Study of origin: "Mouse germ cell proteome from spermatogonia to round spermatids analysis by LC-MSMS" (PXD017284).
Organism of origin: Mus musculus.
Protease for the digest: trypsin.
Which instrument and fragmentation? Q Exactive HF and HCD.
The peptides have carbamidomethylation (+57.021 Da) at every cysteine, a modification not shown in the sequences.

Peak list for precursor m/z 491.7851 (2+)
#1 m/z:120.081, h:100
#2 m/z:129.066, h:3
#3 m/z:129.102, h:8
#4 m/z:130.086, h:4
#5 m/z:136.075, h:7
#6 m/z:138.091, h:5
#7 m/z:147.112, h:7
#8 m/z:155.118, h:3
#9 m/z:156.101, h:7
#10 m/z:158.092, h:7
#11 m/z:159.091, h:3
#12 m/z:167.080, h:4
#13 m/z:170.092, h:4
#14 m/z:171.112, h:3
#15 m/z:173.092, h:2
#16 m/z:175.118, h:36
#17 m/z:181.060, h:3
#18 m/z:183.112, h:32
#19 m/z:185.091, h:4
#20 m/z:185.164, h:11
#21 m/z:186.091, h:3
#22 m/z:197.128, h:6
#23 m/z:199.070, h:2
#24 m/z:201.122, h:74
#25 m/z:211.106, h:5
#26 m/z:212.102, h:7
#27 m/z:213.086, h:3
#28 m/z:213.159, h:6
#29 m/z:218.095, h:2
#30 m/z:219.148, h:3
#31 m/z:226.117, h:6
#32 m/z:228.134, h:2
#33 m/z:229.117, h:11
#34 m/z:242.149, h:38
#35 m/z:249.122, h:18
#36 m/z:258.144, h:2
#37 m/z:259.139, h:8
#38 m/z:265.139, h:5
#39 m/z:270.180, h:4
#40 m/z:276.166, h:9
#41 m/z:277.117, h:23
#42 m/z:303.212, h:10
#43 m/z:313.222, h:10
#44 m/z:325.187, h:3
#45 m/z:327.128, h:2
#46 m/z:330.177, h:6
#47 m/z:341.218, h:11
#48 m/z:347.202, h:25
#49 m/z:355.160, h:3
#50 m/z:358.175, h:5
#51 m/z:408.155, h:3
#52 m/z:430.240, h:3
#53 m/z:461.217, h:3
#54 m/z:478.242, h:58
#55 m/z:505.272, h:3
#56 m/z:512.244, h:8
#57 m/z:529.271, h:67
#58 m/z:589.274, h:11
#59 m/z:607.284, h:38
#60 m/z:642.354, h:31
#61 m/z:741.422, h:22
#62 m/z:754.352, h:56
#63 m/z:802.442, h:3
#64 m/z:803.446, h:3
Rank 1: AGLVIPQER 99%
Modified residues: none; Mass error: -5.2 ppm; Intensity explained: 28%; Bonds covered: 5 of 8; Protein's organism: Mus musculus; Neutral mass: 981.556 Da; Residues the ladder does not order: A1-G2, P6-E8
Assigned peaks:
m/z 129.066: b2+
m/z 158.092: y1-NH3+
m/z 175.118: y1+
m/z 242.149: b3+
m/z 265.139: y4++
m/z 270.180: internal-GLV
m/z 313.222: a4+
m/z 341.218: b4+
m/z 355.160: internal-PQE
m/z 512.244: y4-NH3+
m/z 529.271: y4+
m/z 642.354: y5+
m/z 741.422: y6+